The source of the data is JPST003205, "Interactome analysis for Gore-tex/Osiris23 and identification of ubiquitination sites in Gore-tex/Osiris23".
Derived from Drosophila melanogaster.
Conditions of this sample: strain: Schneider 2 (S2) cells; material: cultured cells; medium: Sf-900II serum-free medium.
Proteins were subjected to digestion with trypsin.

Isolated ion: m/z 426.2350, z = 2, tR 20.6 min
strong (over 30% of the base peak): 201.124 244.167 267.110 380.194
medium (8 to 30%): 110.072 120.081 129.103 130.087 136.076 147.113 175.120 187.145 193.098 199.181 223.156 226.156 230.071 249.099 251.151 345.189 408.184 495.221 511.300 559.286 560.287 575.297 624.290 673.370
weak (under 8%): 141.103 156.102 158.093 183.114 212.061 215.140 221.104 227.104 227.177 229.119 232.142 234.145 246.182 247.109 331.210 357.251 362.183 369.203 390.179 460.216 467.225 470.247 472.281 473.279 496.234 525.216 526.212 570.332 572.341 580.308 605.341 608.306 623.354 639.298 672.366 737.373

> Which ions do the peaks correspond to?
147.113 y1 +K | 244.167 y2 +P | 357.251 y3 +I | 623.354 y5 +EH | 229.119 b2 +DI | 495.221 b4 +EH | 608.306 b5 +I | 129.103 y1-18 | 130.087 y1-17 | 226.156 y2-18 | 605.341 y5-18 | 201.124 a2 | 467.225 a4 | 580.308 a5 | 362.183 internal-IEH-18 | 380.194 internal-IEH | 110.072 immonium H

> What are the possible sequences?
- DIEHIPK (confidence 85%)
- something unlisted (confidence 15%)

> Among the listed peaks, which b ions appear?
b2, b4 and b5.

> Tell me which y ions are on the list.
y1, y2, y3 and y5.